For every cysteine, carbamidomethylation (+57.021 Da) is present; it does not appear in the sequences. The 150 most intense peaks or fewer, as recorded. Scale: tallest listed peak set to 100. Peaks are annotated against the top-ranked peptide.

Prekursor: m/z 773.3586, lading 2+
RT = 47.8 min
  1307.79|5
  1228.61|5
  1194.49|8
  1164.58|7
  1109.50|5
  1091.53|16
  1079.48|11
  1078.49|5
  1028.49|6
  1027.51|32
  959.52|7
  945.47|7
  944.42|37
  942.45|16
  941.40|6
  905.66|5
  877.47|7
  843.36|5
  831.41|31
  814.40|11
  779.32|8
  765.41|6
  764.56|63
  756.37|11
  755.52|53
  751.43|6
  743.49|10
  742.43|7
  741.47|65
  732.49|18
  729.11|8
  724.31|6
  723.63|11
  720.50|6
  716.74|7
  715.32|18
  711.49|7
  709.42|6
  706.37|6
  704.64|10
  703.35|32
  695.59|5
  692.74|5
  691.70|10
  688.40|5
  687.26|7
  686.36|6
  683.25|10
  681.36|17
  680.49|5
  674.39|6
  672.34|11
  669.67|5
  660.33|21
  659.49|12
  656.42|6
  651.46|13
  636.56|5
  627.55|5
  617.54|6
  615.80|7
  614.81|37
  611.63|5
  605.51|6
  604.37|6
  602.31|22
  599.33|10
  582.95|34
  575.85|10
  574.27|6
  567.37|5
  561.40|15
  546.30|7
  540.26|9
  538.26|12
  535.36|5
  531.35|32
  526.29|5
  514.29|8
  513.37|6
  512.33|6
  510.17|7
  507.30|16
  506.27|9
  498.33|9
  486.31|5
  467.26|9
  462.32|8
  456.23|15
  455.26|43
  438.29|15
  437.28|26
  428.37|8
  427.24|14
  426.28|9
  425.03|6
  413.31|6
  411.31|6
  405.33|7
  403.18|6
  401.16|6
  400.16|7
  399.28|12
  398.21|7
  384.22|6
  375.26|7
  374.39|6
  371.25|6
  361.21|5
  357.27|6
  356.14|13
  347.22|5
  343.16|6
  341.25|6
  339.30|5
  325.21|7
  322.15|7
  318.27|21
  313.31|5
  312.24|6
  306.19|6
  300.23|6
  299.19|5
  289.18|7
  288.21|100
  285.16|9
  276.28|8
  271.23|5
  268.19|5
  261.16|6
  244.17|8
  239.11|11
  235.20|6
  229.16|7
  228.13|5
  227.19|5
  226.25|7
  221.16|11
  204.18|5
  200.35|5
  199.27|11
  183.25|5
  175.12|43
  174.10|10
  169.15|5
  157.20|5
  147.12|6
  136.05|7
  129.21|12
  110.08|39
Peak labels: 175.12 is y1, 288.21 is y2, 403.18 is y3, 531.35 is y4, 703.35 is y6, 831.41 is y7, 944.42 is y8, 1091.53 is y9, 1228.61 is y10, 614.81 is y10(2+), 318.27 is b2, 455.26 is b3, 602.31 is b4, 715.32 is b5, 843.36 is b6, 271.23 is y2-NH3, 514.29 is y4-NH3, 814.40 is y7-NH3, 300.23 is b2-H2O, 437.28 is b3-H2O, 427.24 is a3, 574.27 is a4, 687.26 is a5, 764.56 is precursor-H2O(2+), 110.08 is imm(H), 456.23 is b3 iso1, 945.47 is y8 iso1
Ranked matches: {"VW[Dioxidation]HM[Oxidation]LQGDQDLR": 0.90}
Modified residues: dioxidation on W2 and oxidation on M4
Theoretical neutral mass: 1544.7042 Da
Order not fixed by the main ion series: V1-W2, G7-D8

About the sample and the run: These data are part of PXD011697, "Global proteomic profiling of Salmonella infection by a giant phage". Sampled organism(s): Salmonella phage SPN3US. Recorded for this sample: material: cells; medium: M9CA medium with glucose. Digestion protease: trypsin. Recorded on Orbitrap Fusion Lumos. Low-resolution MS/MS; allow 0.5 m/z on fragment masses.